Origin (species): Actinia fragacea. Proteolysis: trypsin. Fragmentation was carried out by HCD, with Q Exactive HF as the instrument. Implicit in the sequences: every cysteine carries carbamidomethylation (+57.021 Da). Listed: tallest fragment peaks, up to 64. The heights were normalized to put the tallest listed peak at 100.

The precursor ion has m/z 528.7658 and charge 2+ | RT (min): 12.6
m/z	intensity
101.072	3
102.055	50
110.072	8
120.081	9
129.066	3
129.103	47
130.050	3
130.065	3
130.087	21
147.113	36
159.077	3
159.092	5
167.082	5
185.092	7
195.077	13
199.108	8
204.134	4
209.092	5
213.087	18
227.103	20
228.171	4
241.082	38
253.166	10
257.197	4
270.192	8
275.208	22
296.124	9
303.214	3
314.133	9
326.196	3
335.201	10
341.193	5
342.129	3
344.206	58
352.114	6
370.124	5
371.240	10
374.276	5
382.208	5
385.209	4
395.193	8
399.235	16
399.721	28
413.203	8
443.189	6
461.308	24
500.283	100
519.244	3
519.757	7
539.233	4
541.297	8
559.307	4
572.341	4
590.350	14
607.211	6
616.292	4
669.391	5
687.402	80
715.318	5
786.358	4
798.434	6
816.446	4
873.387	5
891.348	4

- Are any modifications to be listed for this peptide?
  Affirmative: cyclisation to pyroglutamate on the N-terminus.

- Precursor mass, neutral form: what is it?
  1055.517 Da, which is the difference m/z − 1.00728 multiplied by 2.

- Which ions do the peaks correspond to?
  147.113 is y1; 275.208 is y2; 374.276 is y3; 461.308 is y4; 590.350 is y5; 687.402 is y6; 344.206 is y6^2; 816.446 is y7; 241.082 is b2; 370.124 is b3; 129.103 is y1-H2O; 130.087 is y1-NH3; 257.197 is y2-H2O; 572.341 is y5-H2O; 669.391 is y6-H2O; 335.201 is y6-H2O^2; 798.434 is y7-H2O; 399.721 is y7-H2O^2; 352.114 is b3-H2O; 213.087 is a2; 342.129 is a3; 519.757 is prec-H2O^2; 199.108 is int EP-CO; 209.092 is int EP-H2O; 227.103 is int EP; 228.171 is int VK; 296.124 is int PES-H2O; 314.133 is int PES; 413.203 is int PESV; 541.297 is int PESVK; 101.072 is Q immonium; 102.055 is E immonium

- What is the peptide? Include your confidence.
  [-17.0265]-QEEPESVKK, probability 99%

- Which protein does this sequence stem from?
  Clathrin light chain (LOC116291956, A0A6P8HQW3, Actinia tenebrosa), residues 85 to 93.

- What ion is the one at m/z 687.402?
  The m/z 687.402 peak is y6, meaning the last 6 residues (PESVKK), charge 1+.

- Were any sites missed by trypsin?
  Yes: after K8 (1 in all).